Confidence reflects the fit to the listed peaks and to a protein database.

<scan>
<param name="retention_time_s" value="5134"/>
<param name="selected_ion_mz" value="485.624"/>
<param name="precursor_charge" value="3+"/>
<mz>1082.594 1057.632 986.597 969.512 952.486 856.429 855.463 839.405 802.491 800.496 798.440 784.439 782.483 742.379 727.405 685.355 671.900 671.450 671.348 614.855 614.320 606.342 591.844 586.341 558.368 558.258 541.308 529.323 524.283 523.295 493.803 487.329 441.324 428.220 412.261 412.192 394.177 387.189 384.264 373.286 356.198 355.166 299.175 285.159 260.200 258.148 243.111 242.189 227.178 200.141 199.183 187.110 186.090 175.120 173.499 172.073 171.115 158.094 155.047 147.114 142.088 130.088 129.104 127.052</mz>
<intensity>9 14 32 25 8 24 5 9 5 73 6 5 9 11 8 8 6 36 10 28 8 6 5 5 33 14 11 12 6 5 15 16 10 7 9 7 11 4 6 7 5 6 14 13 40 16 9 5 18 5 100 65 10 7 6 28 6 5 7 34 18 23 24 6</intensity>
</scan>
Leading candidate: LLGNAK[Carboxymethyl]ELANILK
Chance of being right: 75%
Lower-ranked matches: other (prob. 25%)
Measured neutral mass: 1453.850 Da
Peak labels:
129.104  y1-H2O
130.088  y1-NH3
147.114  y1
158.094  int. NA-CO
171.115  int. LG
172.073  int. GN
186.090  int. NA
199.183  a2
227.178  b2
242.189  y2-H2O
243.111  int. GNA
258.148  int. AK[Carboxymethyl]
260.200  y2
285.159  int. LGN
299.175  int. LAN
356.198  int. LGNA
373.286  y3
387.189  int. AK[Carboxymethyl]E
412.261  int. LANI
428.220  int. ELAN
487.329  y4
493.803  y8++
529.323  y9++
558.368  y5
586.341  y10++
606.342  y11-NH3++
614.855  y11++
671.450  y6
782.483  y7-H2O
800.496  y7
986.597  y8
1057.632  y9
1082.594  b10

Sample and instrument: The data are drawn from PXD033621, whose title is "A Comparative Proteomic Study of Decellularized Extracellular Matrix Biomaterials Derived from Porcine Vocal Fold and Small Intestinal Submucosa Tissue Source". The sample was obtained from Sus scrofa. Experimental condition: material: small intestinal submucosa; treatment: decellularized (commercial). The peptides result from digestion with trypsin. Instrument for these spectra: Orbitrap Fusion.